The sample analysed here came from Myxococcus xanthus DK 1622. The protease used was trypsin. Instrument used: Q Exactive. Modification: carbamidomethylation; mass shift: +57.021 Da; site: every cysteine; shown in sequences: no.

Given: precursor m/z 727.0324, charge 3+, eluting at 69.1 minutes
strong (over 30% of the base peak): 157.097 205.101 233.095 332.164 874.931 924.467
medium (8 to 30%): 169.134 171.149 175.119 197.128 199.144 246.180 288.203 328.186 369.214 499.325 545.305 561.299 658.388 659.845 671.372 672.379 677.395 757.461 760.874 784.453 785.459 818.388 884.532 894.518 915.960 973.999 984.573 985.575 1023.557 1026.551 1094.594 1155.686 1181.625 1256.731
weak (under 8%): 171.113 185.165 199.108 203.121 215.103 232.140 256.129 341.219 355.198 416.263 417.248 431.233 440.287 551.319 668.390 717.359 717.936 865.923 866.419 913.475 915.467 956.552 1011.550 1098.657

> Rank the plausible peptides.
TMVVLDSDHSAEHVLQELR
Probability correct: 99%

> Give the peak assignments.
y1	175.119
y2	288.203
y3	417.248
y4	545.305
y5	658.388
y6	757.461
y7	894.518
y8	1023.557
y9	1094.594
y10	1181.625
y11++	659.845
y12++	717.359
y13++	760.874
y14++	818.388
y15++	874.931
y16++	924.467
y17++	973.999
b2	233.095
b3	332.164
b4	431.233
y15-H2O++	865.923
y15-NH3++	866.419
y16-H2O++	915.467
y16-NH3++	915.960
a2	205.101
int. VV-CO	171.149
int. VV	199.144
int. VLD	328.186
int. VLQ	341.219

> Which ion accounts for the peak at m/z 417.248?
m/z 417.248 is identified as y3, representing the last 3 residues (ELR), charge 1+.

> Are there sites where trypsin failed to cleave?
None present.

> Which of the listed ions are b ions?
b2, b3 and b4.